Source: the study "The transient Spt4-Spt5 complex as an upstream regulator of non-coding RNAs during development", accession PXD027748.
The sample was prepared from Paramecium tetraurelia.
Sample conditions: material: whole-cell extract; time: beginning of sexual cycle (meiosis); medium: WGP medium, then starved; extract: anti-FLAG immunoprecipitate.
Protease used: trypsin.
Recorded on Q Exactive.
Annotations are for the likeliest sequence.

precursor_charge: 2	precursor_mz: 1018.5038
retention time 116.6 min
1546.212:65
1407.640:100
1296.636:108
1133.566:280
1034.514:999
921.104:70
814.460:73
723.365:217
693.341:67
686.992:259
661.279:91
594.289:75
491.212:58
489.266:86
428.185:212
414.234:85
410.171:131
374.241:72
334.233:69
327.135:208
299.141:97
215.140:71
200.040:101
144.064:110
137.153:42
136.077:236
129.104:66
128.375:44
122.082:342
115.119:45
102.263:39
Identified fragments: 129.104 y1-H2O; 136.077 immonium Y; 215.140 TL internal; 299.141 a2; 327.135 b2; 374.241 y3; 410.171 b3-H2O; 414.234 TLAQ internal; 428.185 b3; 489.266 y4; 594.289 b5-H2O; 661.279 PVDSFD internal; 723.365 y6; 1034.514 y9; 1133.566 y10; 1296.636 y11
Candidate sequences: {"YYTLAQYVPVDSFDNLK": 0.99}
Calculated mass: 2034.9939 Da; Precursor error: -0.4 ppm; Bond coverage: 8 of 16; Neutral mass: 2034.993 Da; Order taken from the database: L4-Q6, P9-D11, S12-F13, N15-K17